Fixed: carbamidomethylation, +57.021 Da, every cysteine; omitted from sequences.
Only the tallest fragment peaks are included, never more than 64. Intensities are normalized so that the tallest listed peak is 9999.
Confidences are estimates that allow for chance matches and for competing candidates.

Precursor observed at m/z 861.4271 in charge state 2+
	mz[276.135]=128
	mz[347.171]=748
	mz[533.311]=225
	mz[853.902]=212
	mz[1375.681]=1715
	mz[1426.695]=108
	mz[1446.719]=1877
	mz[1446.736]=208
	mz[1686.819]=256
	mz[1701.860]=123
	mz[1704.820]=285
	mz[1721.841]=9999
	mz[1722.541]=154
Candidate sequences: {"FQAPSGEEK[+86.0368]ESWIK": "35%"}
Ions assigned: [(276.135, "b2"), (347.171, "b3"), (533.311, "y4"), (1375.681, "y11"), (1446.719, "y12"), (1721.841, "precursor")]

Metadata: The sample analysed here came from Mus musculus. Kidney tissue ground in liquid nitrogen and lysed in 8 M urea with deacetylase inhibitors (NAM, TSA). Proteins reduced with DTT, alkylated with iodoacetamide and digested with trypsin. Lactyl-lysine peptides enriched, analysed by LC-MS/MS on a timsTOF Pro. Digestion enzyme: trypsin. The measurements were made on timsTOF Pro. Fragment m/z values are singly charged equivalents where a charge could be assigned, and as recorded otherwise.